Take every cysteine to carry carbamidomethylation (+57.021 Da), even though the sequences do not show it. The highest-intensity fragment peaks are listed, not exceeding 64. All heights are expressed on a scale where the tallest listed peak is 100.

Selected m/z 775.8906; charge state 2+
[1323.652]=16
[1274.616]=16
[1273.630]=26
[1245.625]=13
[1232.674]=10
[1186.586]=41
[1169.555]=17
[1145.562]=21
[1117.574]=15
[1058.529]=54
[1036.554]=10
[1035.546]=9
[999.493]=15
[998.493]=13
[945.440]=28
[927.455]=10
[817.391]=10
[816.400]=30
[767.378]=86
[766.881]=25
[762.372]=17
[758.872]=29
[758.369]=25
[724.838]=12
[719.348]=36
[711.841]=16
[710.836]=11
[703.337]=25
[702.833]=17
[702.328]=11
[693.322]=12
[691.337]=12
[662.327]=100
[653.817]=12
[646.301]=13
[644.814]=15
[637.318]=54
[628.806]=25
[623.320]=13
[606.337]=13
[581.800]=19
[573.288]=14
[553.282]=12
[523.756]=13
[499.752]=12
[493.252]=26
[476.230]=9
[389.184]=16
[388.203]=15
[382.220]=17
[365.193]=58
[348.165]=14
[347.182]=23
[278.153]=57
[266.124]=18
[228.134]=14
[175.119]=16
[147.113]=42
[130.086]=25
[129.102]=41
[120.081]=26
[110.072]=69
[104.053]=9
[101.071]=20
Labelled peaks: none made
What it could be: not identified
Precursor neutral mass: 1549.767 Da

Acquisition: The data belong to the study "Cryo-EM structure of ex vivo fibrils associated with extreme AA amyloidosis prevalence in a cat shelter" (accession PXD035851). Biological source: Felis catus. Sample conditions: strain: domestic short hair; material: kidney; health: AA amyloidosis with renal failure; setting: animal shelter. The digest was prepared with trypsin. Measured on Q Exactive (HCD).